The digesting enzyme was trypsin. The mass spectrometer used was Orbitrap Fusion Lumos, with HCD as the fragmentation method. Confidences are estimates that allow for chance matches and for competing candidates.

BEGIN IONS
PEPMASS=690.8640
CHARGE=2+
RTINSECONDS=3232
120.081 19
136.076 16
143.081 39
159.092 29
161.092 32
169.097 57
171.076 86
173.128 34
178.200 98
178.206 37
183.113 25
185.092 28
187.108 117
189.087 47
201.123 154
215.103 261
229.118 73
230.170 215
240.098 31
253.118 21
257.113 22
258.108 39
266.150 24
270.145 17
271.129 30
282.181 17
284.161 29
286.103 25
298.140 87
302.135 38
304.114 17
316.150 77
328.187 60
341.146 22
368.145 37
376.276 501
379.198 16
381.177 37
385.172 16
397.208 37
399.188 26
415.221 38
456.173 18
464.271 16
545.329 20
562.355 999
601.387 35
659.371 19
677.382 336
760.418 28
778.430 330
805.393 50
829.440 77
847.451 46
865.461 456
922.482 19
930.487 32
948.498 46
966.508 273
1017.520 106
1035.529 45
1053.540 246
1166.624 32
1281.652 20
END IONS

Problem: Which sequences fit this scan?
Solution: VDLSTSTDWK(+229.16), 99%

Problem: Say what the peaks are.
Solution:
562.355: y2
376.276: y1
865.461: y5
677.382: y3
778.430: y4
966.508: y6
215.103: b2
1053.540: y7
230.170: cleaved tag
201.123: int(LS)
187.108: a2
298.140: int(DLS-18)
171.076: int(ST-18)
316.150: int(DLS)
229.118: int(DL)
328.187: b3
189.087: int(ST)
847.451: y5-18
948.498: y6-18
1035.529: y7-18
415.221: b4
397.208: b4-18
173.128: int(LS-28)
161.092: int(ST-28)
1166.624: y8
159.092: Imm-W
760.418: y4-18
183.113: int(LS-18)
286.103: int(STD-18)
545.329: y2-17
1281.652: y9
659.371: y3-18
304.114: int(STD)

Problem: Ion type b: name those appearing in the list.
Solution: b2, b3 and b4.

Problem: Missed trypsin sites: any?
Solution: No missed cleavages.

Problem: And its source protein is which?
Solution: ADP-ribose glycohydrolase MACROD1 (Macrod1, Q922B1), residues 85 to 94.